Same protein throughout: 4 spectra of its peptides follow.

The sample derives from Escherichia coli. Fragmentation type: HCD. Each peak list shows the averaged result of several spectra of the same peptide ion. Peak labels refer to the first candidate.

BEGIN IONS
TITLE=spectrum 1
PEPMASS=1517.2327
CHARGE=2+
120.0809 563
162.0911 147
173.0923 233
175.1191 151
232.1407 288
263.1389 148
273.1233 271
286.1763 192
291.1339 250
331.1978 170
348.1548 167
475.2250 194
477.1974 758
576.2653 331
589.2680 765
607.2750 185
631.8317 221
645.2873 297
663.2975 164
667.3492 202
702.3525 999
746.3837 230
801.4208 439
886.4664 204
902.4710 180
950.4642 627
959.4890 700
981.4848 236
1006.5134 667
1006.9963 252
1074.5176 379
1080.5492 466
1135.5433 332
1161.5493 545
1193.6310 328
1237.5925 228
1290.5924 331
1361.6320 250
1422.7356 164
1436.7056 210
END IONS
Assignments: 175.1191 -> y1, 232.1407 -> y2, 475.2250 -> y4, 589.2680 -> y5, 702.3525 -> y6, 801.4208 -> y7, 902.4710 -> y8, 959.4890 -> y9, 1074.5176 -> y10, 1161.5493 -> y11, 1290.5924 -> y12, 1361.6320 -> y13, 173.0923 -> b2, 286.1763 -> b3, 348.1548 -> internal FAE, 120.0809 -> immonium F
Ranked matches:
1) TAIM[+15.9949]ENAHLVLSAASFAESDGTVINNEGR, confident

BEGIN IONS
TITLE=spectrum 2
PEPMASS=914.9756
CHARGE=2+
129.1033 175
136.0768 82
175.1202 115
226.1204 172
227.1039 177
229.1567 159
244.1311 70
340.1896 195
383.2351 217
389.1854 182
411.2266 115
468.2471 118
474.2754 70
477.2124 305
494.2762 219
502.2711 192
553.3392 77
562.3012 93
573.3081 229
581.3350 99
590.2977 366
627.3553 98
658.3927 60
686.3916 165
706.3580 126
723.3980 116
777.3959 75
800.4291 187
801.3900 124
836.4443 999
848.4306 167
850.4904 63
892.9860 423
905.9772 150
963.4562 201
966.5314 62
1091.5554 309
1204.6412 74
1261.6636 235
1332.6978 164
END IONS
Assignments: 175.1202 -> y1, 494.2762 -> y4, 706.3580 -> y6, 777.3959 -> y7, 848.4306 -> y8, 963.4562 -> y9, 1091.5554 -> y10, 1204.6412 -> y11, 1261.6636 -> y12, 1332.6978 -> y13, 723.3980 -> y14 2+, 905.9772 -> p-H2O 2+
Ranked matches:
1) IPE[+43.9898]LAGIKDAAPDATFR, confident

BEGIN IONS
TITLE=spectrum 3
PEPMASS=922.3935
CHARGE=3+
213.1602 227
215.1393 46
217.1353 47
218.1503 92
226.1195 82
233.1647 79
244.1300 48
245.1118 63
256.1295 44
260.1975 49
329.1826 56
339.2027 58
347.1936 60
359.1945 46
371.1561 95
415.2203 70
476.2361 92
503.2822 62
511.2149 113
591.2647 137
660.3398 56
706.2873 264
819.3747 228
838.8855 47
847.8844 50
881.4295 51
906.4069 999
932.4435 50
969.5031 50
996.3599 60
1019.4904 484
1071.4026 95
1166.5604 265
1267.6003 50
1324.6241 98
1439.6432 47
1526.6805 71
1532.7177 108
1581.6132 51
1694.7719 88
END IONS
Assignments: 218.1503 -> y2, 347.1936 -> y3, 476.2361 -> y4, 591.2647 -> y5, 706.2873 -> y6, 819.3747 -> y7, 906.4069 -> y8, 1019.4904 -> y9, 1166.5604 -> y10, 1267.6003 -> y11, 1324.6241 -> y12, 1439.6432 -> y13, 1526.6805 -> y14, 1694.7719 -> y16, 847.8844 -> y16 2+, 213.1602 -> b2, 1071.4026 -> b7, 329.1826 -> y3-H2O, 838.8855 -> y16-H2O 2+, 1581.6132 -> b13-H2O, 256.1295 -> internal PAS, 371.1561 -> internal PASD
Ranked matches:
1) LVMSC[+305.0682]MTPASDGTFISIDDEEAK, confident

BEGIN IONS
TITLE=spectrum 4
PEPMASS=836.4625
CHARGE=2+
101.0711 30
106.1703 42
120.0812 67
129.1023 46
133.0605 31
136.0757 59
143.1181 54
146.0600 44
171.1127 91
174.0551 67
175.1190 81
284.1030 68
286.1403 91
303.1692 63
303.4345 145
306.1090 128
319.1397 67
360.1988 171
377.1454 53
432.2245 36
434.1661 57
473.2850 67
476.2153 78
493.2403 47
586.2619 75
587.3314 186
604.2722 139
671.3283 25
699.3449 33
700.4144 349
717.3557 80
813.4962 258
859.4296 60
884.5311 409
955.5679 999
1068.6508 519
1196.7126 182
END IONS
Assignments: 175.1190 -> y1, 360.1988 -> y3, 473.2850 -> y4, 587.3314 -> y5, 700.4144 -> y6, 813.4962 -> y7, 884.5311 -> y8, 955.5679 -> y9, 1068.6508 -> y10, 1196.7126 -> y11, 171.1127 -> b2, 286.1403 -> b3, 476.2153 -> b4, 604.2722 -> b5, 717.3557 -> b6, 859.4296 -> b8, 586.2619 -> b5-H2O, 699.3449 -> b6-H2O, 143.1181 -> a2, 306.1090 -> internal DW[+3.9949], 319.1397 -> internal W[+3.9949]Q, 377.1454 -> internal ADW[+3.9949], 432.2245 -> internal W[+3.9949]QI, 434.1661 -> internal DW[+3.9949]Q, 101.0711 -> immonium Q
Ranked matches:
1) VADW[+3.9949]QIAAILNIGQR, confident

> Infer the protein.
NADH-quinone oxidoreductase subunit G (nuoG, P33602).

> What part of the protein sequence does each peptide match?
LVMSCMTPASDGTFISIDDEEAK (63-85), VADWQIAAILNIGQR (410-424), TAIMENAHLVLSAASFAESDGTVINNEGR (598-626), IPELAGIKDAAPDATFR (680-696).

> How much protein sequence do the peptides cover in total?
That is 84 of 908 residues, so 9%.